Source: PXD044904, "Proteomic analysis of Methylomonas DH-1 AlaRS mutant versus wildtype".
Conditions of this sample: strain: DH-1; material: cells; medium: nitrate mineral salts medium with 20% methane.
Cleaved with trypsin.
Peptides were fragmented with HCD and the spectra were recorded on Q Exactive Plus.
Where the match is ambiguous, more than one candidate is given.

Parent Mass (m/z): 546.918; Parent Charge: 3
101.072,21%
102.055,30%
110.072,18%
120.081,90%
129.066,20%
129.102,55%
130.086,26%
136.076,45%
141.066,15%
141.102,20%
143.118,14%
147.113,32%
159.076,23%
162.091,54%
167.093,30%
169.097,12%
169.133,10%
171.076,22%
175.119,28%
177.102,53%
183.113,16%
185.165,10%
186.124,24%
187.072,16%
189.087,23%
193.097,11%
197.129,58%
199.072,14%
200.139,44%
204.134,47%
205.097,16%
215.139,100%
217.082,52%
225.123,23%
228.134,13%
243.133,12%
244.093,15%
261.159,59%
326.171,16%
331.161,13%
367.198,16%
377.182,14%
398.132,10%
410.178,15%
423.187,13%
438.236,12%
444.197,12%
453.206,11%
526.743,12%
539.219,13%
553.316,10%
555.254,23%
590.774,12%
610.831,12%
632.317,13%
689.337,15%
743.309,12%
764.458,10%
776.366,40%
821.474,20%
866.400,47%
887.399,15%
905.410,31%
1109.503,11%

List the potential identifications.
ELTDAGFESGH[Carbamidomethyl]AYGK - high, 90%

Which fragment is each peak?
| m/z | ion |
|---|---|
| 101.072 | int. AG-CO |
| 102.055 | a1 |
| 110.072 | imm. H |
| 120.081 | imm. F |
| 129.066 | int. AG |
| 129.102 | y1-H2O |
| 130.086 | y1-NH3 |
| 136.076 | imm. Y |
| 147.113 | y1 |
| 159.076 | int. DA-CO |
| 177.102 | int. GF-CO |
| 186.124 | y2-H2O |
| 187.072 | int. DA |
| 189.087 | int. TD-CO |
| 199.072 | int. TD-H2O |
| 204.134 | y2 |
| 205.097 | int. GF |
| 215.139 | a2 |
| 217.082 | int. TD |
| 225.123 | b2-H2O |
| 243.133 | b2 |
| 244.093 | int. DAG |
| 326.171 | b3-H2O |
| 367.198 | y3 |
| 410.178 | int. SGH[Carbamidomethyl]A |
| 438.236 | y4 |
| 453.206 | y8++ |
| 526.743 | y9++ |
| 555.254 | y10++ |
| 590.774 | y11++ |
| 632.317 | y5 |
| 689.337 | y6 |
| 776.366 | y7 |
| 887.399 | y8-H2O |
| 905.410 | y8 |
| 1109.503 | y10 |